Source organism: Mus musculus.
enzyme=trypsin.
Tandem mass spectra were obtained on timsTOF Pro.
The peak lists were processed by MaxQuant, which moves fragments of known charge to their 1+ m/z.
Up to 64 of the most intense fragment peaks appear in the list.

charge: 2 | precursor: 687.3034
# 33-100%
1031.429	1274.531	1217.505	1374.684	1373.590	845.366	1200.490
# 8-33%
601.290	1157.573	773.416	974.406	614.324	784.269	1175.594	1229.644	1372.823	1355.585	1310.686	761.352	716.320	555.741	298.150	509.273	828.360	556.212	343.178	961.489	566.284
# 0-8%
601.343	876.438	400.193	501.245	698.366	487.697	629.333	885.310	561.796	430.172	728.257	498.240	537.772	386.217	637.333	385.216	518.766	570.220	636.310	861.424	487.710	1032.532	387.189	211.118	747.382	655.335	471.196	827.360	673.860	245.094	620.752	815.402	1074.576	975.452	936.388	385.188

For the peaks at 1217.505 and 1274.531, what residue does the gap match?
Difference 57.026, in line with glycine (G) (residue mass 57.021).

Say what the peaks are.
[(385.216, "y3 +HTK"), (601.290, "y5 +SE"), (716.320, "y6 +D"), (845.366, "y7 +E"), (974.406, "y8 +E"), (487.710, "y8^2"), (1031.429, "y9 +G"), (1217.505, "y10 +W"), (1274.531, "y11 +G"), (343.178, "b3 +VGW"), (400.193, "b4 +G"), (827.360, "y7-18"), (1200.490, "y10-17"), (1373.590, "parent"), (430.172, "internal-GWGE")]

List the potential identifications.
VGWGEEDSEHTK [99%]

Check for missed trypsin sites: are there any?
Count: 0.

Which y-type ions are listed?
y3, y5, y6, y7, y8, y9, y10 and y11.

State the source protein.
Synemin (Synm, Q70IV5), residues 1285 to 1296.